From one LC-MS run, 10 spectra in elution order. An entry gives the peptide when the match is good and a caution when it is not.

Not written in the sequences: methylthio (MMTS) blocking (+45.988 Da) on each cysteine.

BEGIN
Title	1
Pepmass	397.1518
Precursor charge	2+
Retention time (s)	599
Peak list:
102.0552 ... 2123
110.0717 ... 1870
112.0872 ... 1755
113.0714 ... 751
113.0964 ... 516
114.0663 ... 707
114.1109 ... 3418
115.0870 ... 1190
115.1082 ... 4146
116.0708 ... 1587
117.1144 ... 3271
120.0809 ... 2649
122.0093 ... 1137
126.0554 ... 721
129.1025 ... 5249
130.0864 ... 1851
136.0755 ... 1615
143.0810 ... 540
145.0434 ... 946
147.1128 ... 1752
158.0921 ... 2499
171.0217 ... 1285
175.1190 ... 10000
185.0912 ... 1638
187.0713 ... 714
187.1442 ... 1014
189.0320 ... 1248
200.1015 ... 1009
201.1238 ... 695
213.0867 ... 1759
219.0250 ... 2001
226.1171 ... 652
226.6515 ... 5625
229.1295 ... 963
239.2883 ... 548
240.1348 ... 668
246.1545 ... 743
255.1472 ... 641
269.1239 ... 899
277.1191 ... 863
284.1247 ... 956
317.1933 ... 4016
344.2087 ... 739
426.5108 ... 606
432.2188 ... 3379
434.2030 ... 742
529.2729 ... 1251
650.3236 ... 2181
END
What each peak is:
- 175.1190: y1
- 317.1933: y3
- 432.2188: y4
- 158.0921: y1-NH3
- 112.0872: R-NH3 immonium
- 529.2729: y5
- 122.0093: a1
- 229.1295: y2-NH3
- 284.1247: int(PDA)
- 246.1545: y2
Candidates:
* CDPDAAR (prob. 0.98)
Matched intensity: 31%; Cleavages seen: 5 of 6; Protein: Inorganic pyrophosphatase (PPA1, Q15181); Location: 254-260; Organism: Homo sapiens

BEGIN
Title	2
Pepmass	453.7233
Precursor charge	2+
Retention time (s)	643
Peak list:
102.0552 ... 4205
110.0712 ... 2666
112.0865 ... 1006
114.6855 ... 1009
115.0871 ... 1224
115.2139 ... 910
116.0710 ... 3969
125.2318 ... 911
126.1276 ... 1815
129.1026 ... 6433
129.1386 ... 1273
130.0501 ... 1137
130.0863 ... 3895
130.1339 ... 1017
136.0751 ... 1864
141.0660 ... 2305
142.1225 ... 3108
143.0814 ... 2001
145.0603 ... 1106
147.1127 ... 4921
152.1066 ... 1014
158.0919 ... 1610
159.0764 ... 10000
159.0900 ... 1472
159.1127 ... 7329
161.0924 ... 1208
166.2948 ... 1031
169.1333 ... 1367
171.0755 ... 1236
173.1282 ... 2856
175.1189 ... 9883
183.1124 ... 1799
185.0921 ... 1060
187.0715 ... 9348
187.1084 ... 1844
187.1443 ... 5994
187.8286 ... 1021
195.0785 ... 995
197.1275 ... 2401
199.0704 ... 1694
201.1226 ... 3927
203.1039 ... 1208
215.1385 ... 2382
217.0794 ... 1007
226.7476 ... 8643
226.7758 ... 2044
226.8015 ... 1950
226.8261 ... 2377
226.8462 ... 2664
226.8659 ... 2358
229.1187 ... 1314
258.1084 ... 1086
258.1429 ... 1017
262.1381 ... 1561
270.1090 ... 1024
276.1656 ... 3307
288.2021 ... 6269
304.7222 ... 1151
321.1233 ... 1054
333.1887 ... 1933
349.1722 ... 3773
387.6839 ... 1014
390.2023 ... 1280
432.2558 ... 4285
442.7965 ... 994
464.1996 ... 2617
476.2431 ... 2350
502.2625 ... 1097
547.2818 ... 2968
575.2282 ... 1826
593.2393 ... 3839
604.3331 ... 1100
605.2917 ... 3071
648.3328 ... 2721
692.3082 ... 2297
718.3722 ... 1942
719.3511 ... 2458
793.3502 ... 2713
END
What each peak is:
- 129.1026: y1-H2O
- 187.1443: a2
- 147.1127: y1
- 102.0552: E immonium
- 130.0863: y1-NH3
- 593.2393: y5
- 349.1722: y3
- 793.3502: y7
- 464.1996: y4
- 197.1275: b2-H2O
- 215.1385: b2
- 692.3082: y6
- 575.2282: y5-H2O
- 262.1381: y2
Candidates:
* ITVEDSDK (prob. 0.99)
Matched intensity: 24%; Cleavages seen: 7 of 7; Protein: Mitochondrial disaggregase (CLPB, Q9H078); Location: 651-658; Organism: Homo sapiens

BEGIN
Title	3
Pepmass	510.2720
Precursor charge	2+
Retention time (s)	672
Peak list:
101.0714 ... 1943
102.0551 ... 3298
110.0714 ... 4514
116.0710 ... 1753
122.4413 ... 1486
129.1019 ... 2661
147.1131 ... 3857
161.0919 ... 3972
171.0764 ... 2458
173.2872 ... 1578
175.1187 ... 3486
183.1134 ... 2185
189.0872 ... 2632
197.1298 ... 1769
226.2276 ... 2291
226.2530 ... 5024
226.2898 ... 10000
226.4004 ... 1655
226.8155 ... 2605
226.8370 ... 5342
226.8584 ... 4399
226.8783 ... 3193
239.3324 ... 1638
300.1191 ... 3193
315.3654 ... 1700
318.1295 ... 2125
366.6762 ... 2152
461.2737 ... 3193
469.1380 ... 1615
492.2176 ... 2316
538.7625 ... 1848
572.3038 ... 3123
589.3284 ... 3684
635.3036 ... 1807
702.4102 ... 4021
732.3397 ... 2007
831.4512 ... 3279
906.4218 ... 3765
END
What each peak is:
- 702.4102: y7
- 161.0919: a2
- 147.1131: y1
- 102.0551: E immonium
- 831.4512: y8
- 300.1191: b3-H2O
- 461.2737: y4
- 129.1019: y1-H2O
- 189.0872: b2
- 171.0764: b2-H2O
- 318.1295: b3
Candidates:
* TSEAAVKEGK (prob. 0.90)
Matched intensity: 31%; Cleavages seen: 4 of 9; Protein: Transcription factor AP-2-delta (TFAP2D, Q7Z6R9); Location: 438-447; Organism: Homo sapiens

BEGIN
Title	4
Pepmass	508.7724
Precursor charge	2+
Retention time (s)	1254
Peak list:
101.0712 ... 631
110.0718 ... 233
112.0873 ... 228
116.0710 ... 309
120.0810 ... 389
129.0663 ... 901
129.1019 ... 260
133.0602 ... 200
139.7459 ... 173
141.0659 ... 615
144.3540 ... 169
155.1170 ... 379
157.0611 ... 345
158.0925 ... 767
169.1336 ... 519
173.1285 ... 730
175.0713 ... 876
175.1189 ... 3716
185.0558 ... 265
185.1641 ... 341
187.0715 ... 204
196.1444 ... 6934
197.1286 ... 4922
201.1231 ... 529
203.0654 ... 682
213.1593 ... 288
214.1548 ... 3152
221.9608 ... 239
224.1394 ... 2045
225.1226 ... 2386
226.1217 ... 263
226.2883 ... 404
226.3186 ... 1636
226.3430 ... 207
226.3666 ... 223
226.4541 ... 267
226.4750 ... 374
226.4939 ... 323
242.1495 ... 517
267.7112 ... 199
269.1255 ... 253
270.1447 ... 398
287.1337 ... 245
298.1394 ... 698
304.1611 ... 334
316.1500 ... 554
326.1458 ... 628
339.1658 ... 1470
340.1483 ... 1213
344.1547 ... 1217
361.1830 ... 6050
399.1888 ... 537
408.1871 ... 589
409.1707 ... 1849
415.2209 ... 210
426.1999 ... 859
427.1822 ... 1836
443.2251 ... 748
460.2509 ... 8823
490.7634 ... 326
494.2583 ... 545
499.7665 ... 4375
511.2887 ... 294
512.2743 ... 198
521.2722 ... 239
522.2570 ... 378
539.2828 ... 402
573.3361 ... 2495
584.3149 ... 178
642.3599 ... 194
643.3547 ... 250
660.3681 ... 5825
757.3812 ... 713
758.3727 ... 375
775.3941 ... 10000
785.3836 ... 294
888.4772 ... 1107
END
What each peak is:
- 775.3941: y7
- 460.2509: y4
- 361.1830: y3
- 660.3681: y6
- 499.7665: p-H2O++
- 175.1189: y1
- 214.1548: a2
- 573.3361: y5
- 225.1226: b2-NH3
- 224.1394: b2-H2O
- 427.1822: b4-NH3
- 339.1658: b3-H2O
- 344.1547: y3-NH3
- 340.1483: b3-NH3
- 888.4772: y8
- 175.0713: int(DS-CO)
- 426.1999: b4-H2O
- 158.0925: y1-NH3
- 443.2251: y4-NH3
- 173.1285: int(SI-CO)
- 757.3812: y7-H2O
- 298.1394: int(LDS-H2O)
- 203.0654: int(DS)
- 101.0712: a1
- 316.1500: int(LDS)
- 201.1231: int(SI)
- 242.1495: b2
- 539.2828: b5-H2O
- 758.3727: y7-NH3
- 185.1641: int(IV-CO)
- 304.1611: y2
- 213.1593: int(IV)
- 185.0558: int(DS-H2O)
- 287.1337: y2-NH3
- 112.0873: R-NH3 immonium
- 415.2209: int(DSIV)
- 187.0715: int(GE)
- 642.3599: y6-H2O
Candidates:
* QLDSIVGER (prob. 0.99)
Matched intensity: 71%; Cleavages seen: 8 of 8

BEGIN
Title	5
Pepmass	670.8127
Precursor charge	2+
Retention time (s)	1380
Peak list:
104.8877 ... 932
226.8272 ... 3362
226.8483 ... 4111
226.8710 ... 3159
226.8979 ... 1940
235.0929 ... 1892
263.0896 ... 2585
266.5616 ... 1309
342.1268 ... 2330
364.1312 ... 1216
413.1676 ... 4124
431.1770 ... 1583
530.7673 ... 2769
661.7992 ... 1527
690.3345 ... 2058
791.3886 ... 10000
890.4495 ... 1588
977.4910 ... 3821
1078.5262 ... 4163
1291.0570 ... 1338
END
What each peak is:
- 791.3886: y7
- 1078.5262: y10
- 977.4910: y9
- 530.7673: y10-H2O++
- 263.0896: b2
- 690.3345: y6
- 235.0929: a2
- 890.4495: y8
- 661.7992: p-H2O++
- 364.1312: b3
Candidates:
* LCTSVTESEVAR (prob. 0.90)
Matched intensity: 57%; Cleavages seen: 5 of 11; Protein: Mitochondrial-processing peptidase subunit beta (PMPCB, O75439); Location: 388-399; Organism: Homo sapiens

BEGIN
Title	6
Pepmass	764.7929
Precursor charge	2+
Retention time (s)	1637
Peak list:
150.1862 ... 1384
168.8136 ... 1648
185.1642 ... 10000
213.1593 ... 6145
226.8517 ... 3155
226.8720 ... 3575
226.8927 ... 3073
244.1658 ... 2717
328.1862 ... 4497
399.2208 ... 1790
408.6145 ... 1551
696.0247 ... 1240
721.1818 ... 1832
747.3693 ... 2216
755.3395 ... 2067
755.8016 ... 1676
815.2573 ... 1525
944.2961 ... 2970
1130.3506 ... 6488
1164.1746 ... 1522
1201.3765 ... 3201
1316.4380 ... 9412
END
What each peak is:
- 185.1642: a2
- 1316.4380: y12
- 1130.3506: y10
- 213.1593: b2
- 328.1862: b3
- 1201.3765: y11
- 944.2961: y8
- 244.1658: y2
- 399.2208: b4
- 755.8016: p-H2O++
- 815.2573: y7
Candidates:
* LVDAGEECDCGTPK (prob. 0.90)
Matched intensity: 68%; Cleavages seen: 6 of 13; Protein: Disintegrin and metalloproteinase domain-containing protein 9 (ADAM9, Q13443); Location: 421-434; Organism: Homo sapiens

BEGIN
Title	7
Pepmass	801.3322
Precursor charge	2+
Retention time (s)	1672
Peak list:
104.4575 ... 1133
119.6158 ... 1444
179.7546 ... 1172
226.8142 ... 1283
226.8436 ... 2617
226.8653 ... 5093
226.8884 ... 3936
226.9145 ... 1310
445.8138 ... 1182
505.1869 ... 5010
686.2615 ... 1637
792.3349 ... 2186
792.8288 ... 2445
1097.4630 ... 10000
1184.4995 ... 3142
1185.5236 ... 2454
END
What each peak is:
- 1097.4630: y9
- 505.1869: b5
- 1184.4995: y10
- 792.8288: p-NH3++
- 792.3349: p-H2O++
- 686.2615: y5
Candidates:
* DSSQSPSQVDQFCK (prob. 0.60)

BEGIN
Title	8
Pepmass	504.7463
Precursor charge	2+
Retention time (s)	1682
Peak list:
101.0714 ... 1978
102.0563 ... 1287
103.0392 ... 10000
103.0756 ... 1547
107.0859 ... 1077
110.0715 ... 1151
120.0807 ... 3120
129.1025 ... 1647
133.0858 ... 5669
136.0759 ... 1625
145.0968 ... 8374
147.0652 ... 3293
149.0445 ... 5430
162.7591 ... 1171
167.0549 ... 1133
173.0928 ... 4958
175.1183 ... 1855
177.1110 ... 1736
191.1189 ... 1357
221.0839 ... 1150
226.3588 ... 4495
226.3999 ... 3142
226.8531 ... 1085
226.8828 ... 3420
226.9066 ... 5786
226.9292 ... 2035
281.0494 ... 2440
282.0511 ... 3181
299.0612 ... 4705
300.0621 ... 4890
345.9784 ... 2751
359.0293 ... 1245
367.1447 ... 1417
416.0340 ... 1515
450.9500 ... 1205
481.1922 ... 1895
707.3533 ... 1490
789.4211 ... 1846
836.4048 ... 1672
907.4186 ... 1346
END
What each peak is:
- 145.0968: a2
- 173.0928: b2
- 481.1922: y4
- 836.4048: y7
- 129.1025: y1-H2O
- 367.1447: y3
- 102.0563: E immonium
Candidates:
* TAELLNACK (prob. 0.99)
Matched intensity: 19%; Cleavages seen: 3 of 8; Protein: Aspartate--tRNA ligase, mitochondrial (DARS2, Q6PI48); Location: 145-153; Organism: Homo sapiens

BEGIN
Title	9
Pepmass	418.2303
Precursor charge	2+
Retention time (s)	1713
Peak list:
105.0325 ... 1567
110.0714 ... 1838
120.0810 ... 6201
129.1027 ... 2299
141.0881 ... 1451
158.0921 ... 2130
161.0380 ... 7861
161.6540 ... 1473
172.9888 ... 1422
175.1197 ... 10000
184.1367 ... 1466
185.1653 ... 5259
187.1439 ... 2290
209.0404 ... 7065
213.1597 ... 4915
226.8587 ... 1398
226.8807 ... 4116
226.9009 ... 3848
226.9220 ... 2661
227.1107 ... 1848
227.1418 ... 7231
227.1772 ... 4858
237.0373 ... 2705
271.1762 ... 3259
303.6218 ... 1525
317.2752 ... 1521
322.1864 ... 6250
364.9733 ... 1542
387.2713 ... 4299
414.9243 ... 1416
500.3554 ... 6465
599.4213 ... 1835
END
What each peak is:
- 175.1197: y1
- 209.0404: a2
- 500.3554: y4
- 387.2713: y3
- 271.1762: y2-NH3
- 237.0373: b2
- 158.0921: y1-NH3
- 599.4213: y5
Candidates:
* SCVIVIR (prob. 0.60)
* SCVIVLR (prob. 0.35)
I/L variants: identical fragment masses.

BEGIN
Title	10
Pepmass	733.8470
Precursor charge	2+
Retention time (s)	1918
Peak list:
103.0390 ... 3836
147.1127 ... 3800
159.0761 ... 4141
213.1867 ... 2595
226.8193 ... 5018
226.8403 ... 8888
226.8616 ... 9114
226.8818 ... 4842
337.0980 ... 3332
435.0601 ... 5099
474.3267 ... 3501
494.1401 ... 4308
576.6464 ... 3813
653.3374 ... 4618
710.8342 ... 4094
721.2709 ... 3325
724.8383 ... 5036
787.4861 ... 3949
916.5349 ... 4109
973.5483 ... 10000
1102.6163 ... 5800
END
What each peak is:
- 973.5483: y9
- 1102.6163: y10
- 724.8383: p-H2O++
- 494.1401: b5
- 159.0761: b2
- 916.5349: y8
- 787.4861: y7
- 147.1127: y1
- 474.3267: y4
Candidates:
* ASGCEGEDVVTLLK (prob. 0.99)
Matched intensity: 43%; Cleavages seen: 7 of 13; Protein: Hexokinase-2 (HK2, P52789); Location: 625-638; Organism: Homo sapiens

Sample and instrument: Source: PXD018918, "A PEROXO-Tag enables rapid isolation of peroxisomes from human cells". The analysed material came from Homo sapiens. Conditions of this sample: strain: HEK293T; material: peroxisome immunoprecipitate; extract: anti-HA immunoprecipitation (PEROXO-IP); pool: Control-PEROXO and HA-PEROXO cells combined, high pH fractionated. The protease here was trypsin. For these measurements the instrument was Q Exactive HF-X and fragmentation was done by HCD.